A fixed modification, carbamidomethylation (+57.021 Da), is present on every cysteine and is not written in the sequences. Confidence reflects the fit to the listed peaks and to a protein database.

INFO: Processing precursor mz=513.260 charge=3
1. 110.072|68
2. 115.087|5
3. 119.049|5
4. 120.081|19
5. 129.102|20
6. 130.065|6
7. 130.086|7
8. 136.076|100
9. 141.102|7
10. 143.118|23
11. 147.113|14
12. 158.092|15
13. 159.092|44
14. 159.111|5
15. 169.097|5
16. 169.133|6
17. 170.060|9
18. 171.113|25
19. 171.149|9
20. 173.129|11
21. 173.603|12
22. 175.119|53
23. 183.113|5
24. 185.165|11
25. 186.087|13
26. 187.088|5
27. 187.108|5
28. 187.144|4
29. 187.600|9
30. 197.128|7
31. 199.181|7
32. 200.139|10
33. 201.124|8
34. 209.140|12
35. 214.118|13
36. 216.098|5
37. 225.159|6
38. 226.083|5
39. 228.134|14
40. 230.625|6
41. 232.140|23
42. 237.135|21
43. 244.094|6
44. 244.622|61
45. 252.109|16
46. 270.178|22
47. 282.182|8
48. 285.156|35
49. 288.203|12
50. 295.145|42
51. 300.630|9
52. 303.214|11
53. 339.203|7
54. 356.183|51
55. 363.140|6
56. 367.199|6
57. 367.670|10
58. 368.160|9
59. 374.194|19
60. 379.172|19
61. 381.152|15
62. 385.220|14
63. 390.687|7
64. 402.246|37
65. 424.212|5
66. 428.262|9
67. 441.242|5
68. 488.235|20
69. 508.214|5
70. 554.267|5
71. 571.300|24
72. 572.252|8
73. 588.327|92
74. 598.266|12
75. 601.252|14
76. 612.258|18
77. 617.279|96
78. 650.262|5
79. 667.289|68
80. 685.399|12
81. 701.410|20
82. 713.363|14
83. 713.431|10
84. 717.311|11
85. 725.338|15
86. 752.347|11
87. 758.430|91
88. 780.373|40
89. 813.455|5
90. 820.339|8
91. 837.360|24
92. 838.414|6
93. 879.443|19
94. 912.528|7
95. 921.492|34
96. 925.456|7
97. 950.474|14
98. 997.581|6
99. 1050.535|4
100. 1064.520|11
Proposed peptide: HVHNEYGLWNIR, high, 99%
Mods: none
Monoisotopic mass: 1536.7586 Da
Intensity explained: 58%
Bond coverage: 10 of 11
Interpreted peaks: immonium Y (136.076) | b5 (617.279) | y4 (588.327) | y6 (758.430) | immonium H (110.072) | b4^2+ (244.622) | y1 (175.119) | b3-18 (356.183) | immonium W (159.092) | y3 (402.246) | y7 (921.492) | internal-GL (171.113) | y4-17 (571.300) | b7 (837.360) | internal-GL-28 (143.118) | b2 (237.135) | y5 (701.410) | b4 (488.235) | b3 (374.194) | internal-HN (252.109) | internal-HNE (381.152) | y1-17 (158.092) | y3-17 (385.220) | internal-NI (228.134) | a2 (209.140) | y2 (288.203) | internal-NI-28 (200.139) | b3^2+ (187.600) | b5-17^2+ (300.630) | b7-17 (820.339) | internal-NE (244.094) | internal-HNE-18 (363.140) | internal-NE-28 (216.098) | internal-NE-18 (226.083) | y8 (1050.535)

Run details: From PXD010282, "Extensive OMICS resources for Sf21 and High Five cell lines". The study covers Spodoptera frugiperda and Trichoplusia ni. Recorded for this sample: strain: Sf21; material: cells; extract: tryptic peptides, high pH reversed-phase prefractionated; method: MaxQuant Andromeda peak list, HCD FTMS. The digesting enzyme was trypsin. Fragment m/z values are singly charged equivalents where a charge could be assigned, and as recorded otherwise.